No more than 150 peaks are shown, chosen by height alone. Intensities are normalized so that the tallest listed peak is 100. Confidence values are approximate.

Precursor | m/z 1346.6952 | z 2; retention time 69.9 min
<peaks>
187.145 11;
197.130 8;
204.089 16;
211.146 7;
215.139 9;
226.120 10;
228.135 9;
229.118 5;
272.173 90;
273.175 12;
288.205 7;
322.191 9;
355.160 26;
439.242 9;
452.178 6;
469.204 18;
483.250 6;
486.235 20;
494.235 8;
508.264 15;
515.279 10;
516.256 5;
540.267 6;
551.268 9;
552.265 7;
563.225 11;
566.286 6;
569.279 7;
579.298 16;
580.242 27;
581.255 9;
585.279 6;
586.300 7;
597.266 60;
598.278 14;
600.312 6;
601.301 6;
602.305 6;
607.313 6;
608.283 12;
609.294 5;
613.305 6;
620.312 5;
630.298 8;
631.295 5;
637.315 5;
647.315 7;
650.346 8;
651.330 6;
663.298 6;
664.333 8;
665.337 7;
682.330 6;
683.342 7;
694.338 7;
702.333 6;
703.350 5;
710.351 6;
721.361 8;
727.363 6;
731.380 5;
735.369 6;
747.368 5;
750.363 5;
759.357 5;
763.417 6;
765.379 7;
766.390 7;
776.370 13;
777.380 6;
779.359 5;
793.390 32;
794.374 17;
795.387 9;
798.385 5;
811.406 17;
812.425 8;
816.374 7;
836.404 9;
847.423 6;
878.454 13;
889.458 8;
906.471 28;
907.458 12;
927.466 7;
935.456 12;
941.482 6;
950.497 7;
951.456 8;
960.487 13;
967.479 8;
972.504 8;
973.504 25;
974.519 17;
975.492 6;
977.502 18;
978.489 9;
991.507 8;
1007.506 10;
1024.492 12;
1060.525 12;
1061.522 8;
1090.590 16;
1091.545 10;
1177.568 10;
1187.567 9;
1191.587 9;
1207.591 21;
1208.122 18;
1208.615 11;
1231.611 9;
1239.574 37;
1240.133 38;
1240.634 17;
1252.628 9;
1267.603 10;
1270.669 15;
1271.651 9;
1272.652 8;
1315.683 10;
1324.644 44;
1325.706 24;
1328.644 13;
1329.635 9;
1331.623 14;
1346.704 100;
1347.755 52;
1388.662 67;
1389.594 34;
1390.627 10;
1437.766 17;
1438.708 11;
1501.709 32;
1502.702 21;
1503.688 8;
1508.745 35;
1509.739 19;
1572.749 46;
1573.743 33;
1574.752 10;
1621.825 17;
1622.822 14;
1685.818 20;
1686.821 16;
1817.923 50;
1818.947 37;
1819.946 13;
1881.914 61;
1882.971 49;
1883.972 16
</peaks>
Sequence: TIPGAENQPVIAIGGSYGGM[+15.9949]LAAWFR - 0.99
Formula: C122H186N32O35S | Precursor mass error: +10.4 ppm | Explained intensity: 25% | Bonds covered: 16 of 25 | Protein's organism: Homo sapiens | Observed mass: 2691.376 Da
Annotation: 187.145 a2, 197.130 b2-H2O, 215.139 b2, 226.120 internal PGA, 228.135 internal IGG, 322.191 y2, 355.160 internal PGAE, 469.204 internal ENQP, 508.264 y3, 579.298 y4, 650.346 y5, 683.342 b7, 763.417 y6, 793.390 b8-H2O, 794.374 b8-NH3, 811.406 b8, 941.482 y18++, 967.479 y8, 1007.506 b10, 1024.492 y9, 1187.567 y10, 1324.644 y13-CH4SO, 1331.623 y12, 1388.662 y13, 1501.709 y14, 1502.702 y14 13C, 1572.749 y15, 1573.743 y15 13C, 1574.752 y15 13C2, 1685.818 y16, 1686.821 y16 13C

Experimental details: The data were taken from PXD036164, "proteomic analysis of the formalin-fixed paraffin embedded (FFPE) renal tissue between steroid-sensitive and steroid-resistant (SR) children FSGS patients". The sample comes from Homo sapiens. Conditions of this sample: material: kidney biopsy, formalin-fixed paraffin-embedded; clinical group: focal segmental glomerulosclerosis (children). Protease used: trypsin. Acquisition details: instrument Q Exactive HF, fragmentation HCD.